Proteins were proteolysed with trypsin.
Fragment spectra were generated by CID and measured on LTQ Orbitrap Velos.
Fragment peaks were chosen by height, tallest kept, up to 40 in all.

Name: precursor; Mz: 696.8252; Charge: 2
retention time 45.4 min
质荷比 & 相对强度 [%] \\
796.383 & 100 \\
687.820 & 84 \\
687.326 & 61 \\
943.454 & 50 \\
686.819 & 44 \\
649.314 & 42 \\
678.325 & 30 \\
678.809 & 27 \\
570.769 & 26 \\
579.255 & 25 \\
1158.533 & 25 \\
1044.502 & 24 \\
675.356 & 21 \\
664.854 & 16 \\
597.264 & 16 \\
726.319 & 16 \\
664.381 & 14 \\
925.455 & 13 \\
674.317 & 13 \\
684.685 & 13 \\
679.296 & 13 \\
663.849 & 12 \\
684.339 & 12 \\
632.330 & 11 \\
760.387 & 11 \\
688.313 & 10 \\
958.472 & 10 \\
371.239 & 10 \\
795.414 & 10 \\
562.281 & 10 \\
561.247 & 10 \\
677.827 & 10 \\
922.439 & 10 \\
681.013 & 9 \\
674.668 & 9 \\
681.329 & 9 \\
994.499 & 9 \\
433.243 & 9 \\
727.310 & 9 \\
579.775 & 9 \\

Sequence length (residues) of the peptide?
13 amino acid residues.

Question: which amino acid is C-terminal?
K, that is, lysine.

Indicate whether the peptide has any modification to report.
No, none.

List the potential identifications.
{"SFNTFFSETGAGK": "confident"}

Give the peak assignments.
y5 at 433.243 | y6 at 562.281 | y11-H2O²⁺ at 570.769 | b5-H2O at 579.255 | y11²⁺ at 579.775 | b5 at 597.264 | y7 at 649.314 | p-H2O²⁺ at 687.820 | p-NH3²⁺ at 688.313 | b6-H2O at 726.319 | b6-NH3 at 727.310 | y8 at 796.383 | y9-H2O at 925.455 | y9 at 943.454 | y10 at 1044.502 | y11 at 1158.533

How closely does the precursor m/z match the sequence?
Calculated m/z: 696.8251; error: +0.1 ppm.

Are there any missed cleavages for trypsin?
There are none.

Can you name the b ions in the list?
b5.